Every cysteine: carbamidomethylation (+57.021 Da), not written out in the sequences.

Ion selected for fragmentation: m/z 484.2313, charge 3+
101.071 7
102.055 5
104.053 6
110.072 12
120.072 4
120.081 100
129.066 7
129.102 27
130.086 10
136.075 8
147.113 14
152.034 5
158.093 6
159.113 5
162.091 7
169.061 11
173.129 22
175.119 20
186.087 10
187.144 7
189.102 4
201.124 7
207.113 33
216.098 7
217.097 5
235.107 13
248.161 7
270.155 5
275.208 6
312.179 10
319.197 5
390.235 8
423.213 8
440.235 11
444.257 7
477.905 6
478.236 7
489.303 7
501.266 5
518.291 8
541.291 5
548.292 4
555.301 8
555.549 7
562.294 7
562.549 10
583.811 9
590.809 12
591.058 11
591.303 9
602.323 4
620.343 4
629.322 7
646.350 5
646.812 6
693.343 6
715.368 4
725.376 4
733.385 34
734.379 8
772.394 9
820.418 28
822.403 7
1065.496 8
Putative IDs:
  GQTVNEDSMDVKK: 0.90
PTMs: none | Formula: C58H99N17O24S | Theoretical neutral mass: 1449.6770 Da | Mass error: -3.4 ppm | Cleavages seen: 7 of 12 | Source protein: Sex comb on midleg-like protein 2 (SCML2, Q9UQR0) | Order not shown by the fragments: G1-Q2, T3-V4, N5-E6, D7-S8, D10-V11
Assigned peaks: 101.071 (imm. Q), 102.055 (imm. E), 104.053 (imm. M), 129.102 (y1-H2O), 130.086 (y1-NH3), 147.113 (y1), 158.093 (a2), 169.061 (b2-NH3), 186.087 (b2), 275.208 (y2), 489.303 (y4), 620.343 (y5), 822.403 (y7), 1065.496 (y9)
Further peaks fit a co-eluting peptide: FSSQQAATK (2+, m/z 484.24): 235.107 (b2), 248.161 (y2), 319.197 (y3), 390.235 (y4), 518.291 (y5), 646.350 (y6), 733.385 (y7), 820.418 (y8)

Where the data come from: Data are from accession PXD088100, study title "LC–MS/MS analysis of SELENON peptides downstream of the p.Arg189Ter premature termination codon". Sample source (organism): Homo sapiens. Whole-cell lysates or FLAG immunoprecipitates were gel-separated, reduced, alkylated and digested in-gel with trypsin. Analysis used EASY-nLC 1000 nano-LC-MS/MS on a Q Exactive Plus. The sample: strain: HEK293; material: cultured cells; genotype: expressing SELENON R189* nonsense variant (FLAG-tagged); treatment: sodium selenite; dose: 1 µM; extract: whole-cell lysate, gel-separated. Proteins were cut into peptides with trypsin. Ion dissociation was performed by HCD.